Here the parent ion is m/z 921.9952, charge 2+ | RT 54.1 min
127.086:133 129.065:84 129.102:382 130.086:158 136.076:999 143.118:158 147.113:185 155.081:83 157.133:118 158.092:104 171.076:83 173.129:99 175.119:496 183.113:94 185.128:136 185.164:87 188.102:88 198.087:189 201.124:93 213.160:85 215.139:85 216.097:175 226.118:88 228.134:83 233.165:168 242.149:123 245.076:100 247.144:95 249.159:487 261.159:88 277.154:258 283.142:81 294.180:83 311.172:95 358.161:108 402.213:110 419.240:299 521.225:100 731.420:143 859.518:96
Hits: no confident match

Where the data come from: The protease here was trypsin. Ion dissociation was performed by HCD.